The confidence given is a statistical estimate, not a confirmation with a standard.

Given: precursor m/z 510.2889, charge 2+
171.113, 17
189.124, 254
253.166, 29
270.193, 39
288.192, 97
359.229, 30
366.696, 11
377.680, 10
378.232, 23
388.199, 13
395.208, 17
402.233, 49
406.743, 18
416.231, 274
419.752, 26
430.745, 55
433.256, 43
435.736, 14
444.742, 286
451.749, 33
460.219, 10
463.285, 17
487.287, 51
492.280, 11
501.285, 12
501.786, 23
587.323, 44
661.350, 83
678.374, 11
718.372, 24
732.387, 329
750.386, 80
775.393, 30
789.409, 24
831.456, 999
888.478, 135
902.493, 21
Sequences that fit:
  LRYPMAVGL, probability 0.99
Mods: none
Chemical formula: C47H78N12O11S
Explained intensity: 86%
Bond coverage: 6 of 8
Protein's organism: Homo sapiens
Observed mass: 1018.563 Da
Annotation:
  189.124 y2
  288.192 y3
  359.229 y4
  587.323 y6
  750.386 y7
  270.193 b2
  433.256 b3
  661.350 b5
  732.387 b6
  366.696 b6^2
  831.456 b7
  416.231 b7^2
  888.478 b8
  444.742 b8^2
  171.113 y2-H2O
  253.166 b2-NH3
  435.736 b8-H2O^2
  501.285 p-H2O^2

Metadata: Species sampled: Homo sapiens. Sample conditions: material: CD34-enriched hematopoietic progenitor cells from mobilized blood; clinical group: benign (no hematological malignancy); extract: HLA class I peptides (W6/32 immunoaffinity); method: nano-LC-MS/MS, Orbitrap Fusion Lumos, CID, positive. Sample preparation did not include digestion with a protease. Fragmentation was carried out by CID.